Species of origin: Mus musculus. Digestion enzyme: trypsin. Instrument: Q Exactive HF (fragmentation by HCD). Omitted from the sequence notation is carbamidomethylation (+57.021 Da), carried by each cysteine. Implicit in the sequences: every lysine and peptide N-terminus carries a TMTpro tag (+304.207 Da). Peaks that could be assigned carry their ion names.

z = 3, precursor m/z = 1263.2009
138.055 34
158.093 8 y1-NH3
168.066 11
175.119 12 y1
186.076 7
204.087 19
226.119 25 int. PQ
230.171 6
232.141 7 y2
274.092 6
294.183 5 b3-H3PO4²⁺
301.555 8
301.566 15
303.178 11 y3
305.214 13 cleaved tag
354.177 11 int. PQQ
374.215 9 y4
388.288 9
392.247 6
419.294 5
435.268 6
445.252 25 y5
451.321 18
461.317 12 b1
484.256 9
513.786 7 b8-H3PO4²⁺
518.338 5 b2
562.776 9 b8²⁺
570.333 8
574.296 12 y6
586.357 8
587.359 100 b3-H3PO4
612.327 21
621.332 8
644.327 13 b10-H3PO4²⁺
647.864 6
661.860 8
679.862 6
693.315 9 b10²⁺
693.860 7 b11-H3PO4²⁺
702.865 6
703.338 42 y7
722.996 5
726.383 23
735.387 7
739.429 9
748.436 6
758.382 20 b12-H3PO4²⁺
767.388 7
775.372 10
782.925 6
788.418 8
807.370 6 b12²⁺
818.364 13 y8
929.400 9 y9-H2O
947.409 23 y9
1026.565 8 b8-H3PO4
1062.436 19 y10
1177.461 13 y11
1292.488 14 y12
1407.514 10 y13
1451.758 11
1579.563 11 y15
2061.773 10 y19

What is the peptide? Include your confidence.
RGS(+79.97)PGGVEM(+15.99)NVELPQQEGDDDDDEDEEAAAGR
Confidence: firm, 99%